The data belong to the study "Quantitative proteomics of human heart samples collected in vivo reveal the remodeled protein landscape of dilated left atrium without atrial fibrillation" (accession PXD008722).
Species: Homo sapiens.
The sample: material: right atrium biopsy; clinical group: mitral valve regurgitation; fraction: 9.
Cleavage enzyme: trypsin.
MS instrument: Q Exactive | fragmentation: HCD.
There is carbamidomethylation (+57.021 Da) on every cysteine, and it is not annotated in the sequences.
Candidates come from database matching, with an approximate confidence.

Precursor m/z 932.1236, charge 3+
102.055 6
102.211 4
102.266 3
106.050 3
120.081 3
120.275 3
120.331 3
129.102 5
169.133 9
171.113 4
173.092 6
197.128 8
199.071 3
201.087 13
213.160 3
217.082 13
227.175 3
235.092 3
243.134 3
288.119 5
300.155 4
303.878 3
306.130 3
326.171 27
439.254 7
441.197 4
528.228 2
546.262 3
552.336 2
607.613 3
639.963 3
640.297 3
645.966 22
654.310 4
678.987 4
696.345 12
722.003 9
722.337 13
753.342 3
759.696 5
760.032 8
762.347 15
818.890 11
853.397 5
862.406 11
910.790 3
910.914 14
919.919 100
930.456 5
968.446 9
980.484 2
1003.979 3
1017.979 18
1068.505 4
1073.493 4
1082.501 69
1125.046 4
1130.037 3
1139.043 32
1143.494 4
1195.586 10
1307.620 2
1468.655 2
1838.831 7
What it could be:
* YRSW[Trp->Kynurenin]VPHTFESELSDPVELLVAES (confidence 0.85)
Modifications: oxidation to kynurenine on W4
Molecular formula: C126H188N30O42
Calculated monoisotopic mass: 2793.3497 Da
Mass error: -0.3 ppm
Share of listed intensity explained: 79%
Protein match: Alpha-1B-glycoprotein (A1BG, P04217)
Position in protein: 472-495
Residues whose order the peaks leave open: Y1-V5, P6-H7, T8-E10, S11-E12
Fragment ions: y1+ +S at 106.05, y2+ +E at 235.09, y3+ +A at 306.13, b5+ at 696.35, b7+ +PH at 930.46, b10+ +TFE at 1307.62, b10++ at 654.31, b12++ +SE at 762.35, b13++ +L at 818.89, b14++ +S at 862.41, b15+ +D at 1838.83, b15++ at 919.92, b16++ +P at 968.45, b17++ +V at 1017.98, b18++ +E at 1082.50, b19++ +L at 1139.04, b20++ +L at 1195.59, y2-H2O+ at 217.08, y3-H2O+ at 288.12, b12-H2O++ at 753.34, b14-H2O++ at 853.40, b15-H2O++ at 910.91, b18-H2O++ at 1073.49, b19-H2O++ at 1130.04, internal VP-CO at 169.13, internal VA at 171.11, internal AE-CO at 173.09, internal VP at 197.13, internal AE at 201.09, internal LV at 213.16, internal LL at 227.18, internal EL at 243.13, internal VAE at 300.16, internal PVE at 326.17, internal PVEL at 439.25, internal DPVE at 441.20, internal PVELL at 552.34, immonium E at 102.06, immonium F at 120.08